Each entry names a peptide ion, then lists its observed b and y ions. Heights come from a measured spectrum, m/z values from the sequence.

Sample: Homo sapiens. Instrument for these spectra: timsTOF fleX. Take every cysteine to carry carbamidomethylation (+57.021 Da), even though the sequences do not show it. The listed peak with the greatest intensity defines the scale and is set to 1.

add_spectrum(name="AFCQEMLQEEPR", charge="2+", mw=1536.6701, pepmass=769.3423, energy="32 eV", MZ=np.array([1319.572,1159.541,1137.470,1031.483,902.440,880.369,771.400,767.285,658.315,636.245,530.257,507.202,401.214,272.172]), relInt=np.array([0.23,0.31,0.73,0.98,0.23,0.24,0.93,0.28,1.00,0.34,0.63,0.51,0.65,0.70]), annotation=["y10","y9","b9","y8","y7","b7","y6","b6","y5","b5","y4","b4","y3","y2"])

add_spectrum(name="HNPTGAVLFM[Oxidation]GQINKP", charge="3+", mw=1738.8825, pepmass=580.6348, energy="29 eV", MZ=np.array([1162.629,1084.524,950.476,937.489,803.408,790.421,677.337,656.373,599.351,578.268,542.766,507.231,469.248]), relInt=np.array([1.00,0.24,0.38,0.33,0.34,0.52,0.48,0.37,0.62,0.43,0.57,0.19,0.93]), annotation=["y10","b10","y8","b9","y7","b8","b7","y6","y5","b6","b10 2+","b5","b9 2+"])

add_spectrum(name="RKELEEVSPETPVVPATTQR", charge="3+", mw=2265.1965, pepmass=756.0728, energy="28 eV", MZ=np.array([1298.659,1069.600,971.516,968.552,884.484,871.500,797.428,772.431,747.894,673.363,656.373,649.833,648.351,599.309,535.304,484.780,404.225]), relInt=np.array([0.40,0.47,0.41,0.21,0.44,0.22,0.31,0.44,0.61,0.43,0.45,1.00,0.40,0.34,0.84,0.72,0.38]), annotation=["b11","y10","b8","y9","b7","y8","b14 2+","y7","b13 2+","y6","b5","b11 2+","y12 2+","b10 2+","y10 2+","y9 2+","y3"])

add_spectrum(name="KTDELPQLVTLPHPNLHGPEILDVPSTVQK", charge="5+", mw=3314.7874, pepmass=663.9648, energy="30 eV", MZ=np.array([1165.629,1039.555,986.552,925.499,873.468,812.415,758.441,684.356,659.372,587.304,562.320,474.219,330.190]), relInt=np.array([0.10,0.48,0.44,0.28,1.00,0.21,0.09,0.48,0.36,0.85,0.27,0.33,0.70]), annotation=["b21 2+","y19 2+","y9","b8","y8","b7","y7","b6","y6","b5","y5","b4","y6 2+"])

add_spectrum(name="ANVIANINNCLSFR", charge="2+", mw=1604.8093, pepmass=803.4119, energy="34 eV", MZ=np.array([1321.668,1284.636,1208.584,1197.604,1137.547,1023.504,924.490,910.420,810.447,796.377,696.404,682.334,583.320,522.303,469.277,409.219]), relInt=np.array([0.28,0.49,0.48,0.99,0.43,0.30,0.09,1.00,0.56,0.43,0.48,0.53,0.32,0.37,0.73,0.33]), annotation=["y11","b12","y10","b11","y9","y8","b9","y7","b8","y6","b7","y5","b6","y4","b5","y3"])

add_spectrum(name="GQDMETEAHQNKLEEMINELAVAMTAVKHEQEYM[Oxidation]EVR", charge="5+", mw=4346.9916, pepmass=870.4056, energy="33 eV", MZ=np.array([1291.597,1256.078,1206.544,1114.483,1061.027,1004.485,968.966,919.432,883.914,818.393,713.329,561.197]), relInt=np.array([0.40,0.84,0.38,0.90,0.53,0.68,1.00,0.55,0.71,0.56,0.93,0.47]), annotation=["b23 2+","b22 2+","b21 2+","b19 2+","y18 2+","y17 2+","y16 2+","y15 2+","y14 2+","y13 2+","y5","b5"])

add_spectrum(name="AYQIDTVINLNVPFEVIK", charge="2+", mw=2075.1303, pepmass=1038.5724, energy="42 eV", MZ=np.array([1600.895,1485.868,1384.820,1344.716,1285.751,1172.667,1131.604,1058.625,1018.520,945.540,904.477,831.497,791.393,732.429,692.325,591.277,488.308,476.250,363.166,359.265]), relInt=np.array([0.33,0.27,0.43,0.24,0.16,0.41,0.26,0.68,0.28,0.42,0.55,0.19,0.63,1.00,0.35,0.55,0.34,0.26,0.43,0.38]), annotation=["y14","y13","y12","b12","y11","y10","b10","y9","b9","y8","b8","y7","b7","y6","b6","b5","y4","b4","b3","y3"])

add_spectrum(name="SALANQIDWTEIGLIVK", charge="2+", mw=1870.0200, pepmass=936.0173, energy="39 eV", MZ=np.array([1599.874,1414.794,1286.735,1173.651,1058.625,999.489,872.545,813.410,771.497,698.383,642.455,585.299,529.371,457.241,343.198,272.160]), relInt=np.array([0.58,0.21,0.29,0.46,0.56,0.50,0.50,0.19,0.59,0.91,1.00,0.40,0.52,0.37,0.86,0.73]), annotation=["y14","y12","y11","y10","y9","b9","y8","b8","y7","b7","y6","b6","y5","b5","b4","b3"])

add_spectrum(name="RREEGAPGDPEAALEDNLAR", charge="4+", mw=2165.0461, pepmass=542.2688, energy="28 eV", MZ=np.array([1265.587,972.511,968.454,901.474,853.427,830.437,789.879,725.358,717.353,699.353,668.816,657.320,633.297,597.779,588.310,571.295,551.280,533.257,486.759,484.731,473.283,427.217,415.722,359.240,246.156]), relInt=np.array([0.05,0.32,0.07,0.17,0.45,0.04,0.30,0.12,0.51,0.27,0.39,0.13,0.34,0.26,0.31,0.34,0.18,0.47,0.34,1.00,0.27,0.04,0.53,0.31,0.23]), annotation=["b12","y9","b9","y8","b8","y7","b15 2+","b14 2+","y6","b6","b13 2+","y12 2+","b12 2+","b11 2+","y5","b4","y10 2+","b10 2+","y9 2+","b9 2+","y4","b8 2+","y7 2+","y3","y2"])

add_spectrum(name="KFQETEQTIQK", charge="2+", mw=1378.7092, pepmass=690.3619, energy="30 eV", MZ=np.array([1251.622,1105.552,1104.553,992.468,976.495,847.452,763.362,746.404,634.320,617.362,533.272]), relInt=np.array([0.12,0.62,0.65,0.50,0.64,0.31,0.92,0.12,0.60,1.00,0.72]), annotation=["y10","b9","y9","b8","y8","y7","b6","y6","b5","y5","b4"])

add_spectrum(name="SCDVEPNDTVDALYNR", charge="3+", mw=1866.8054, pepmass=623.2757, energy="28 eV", MZ=np.array([1303.511,1117.447,1066.516,1018.378,951.489,917.331,850.442,802.304,751.373,688.261,639.310,636.346,591.208,565.309,462.165,425.725,248.070]), relInt=np.array([0.29,0.34,0.21,0.56,0.45,0.32,0.48,0.68,0.30,0.45,0.57,0.66,0.39,0.52,0.56,1.00,0.19]), annotation=["b12","b10","y9","b9","y8","b8","y7","b7","y6","b6","y11 2+","y5","b5","y4","b4","y7 2+","b2"])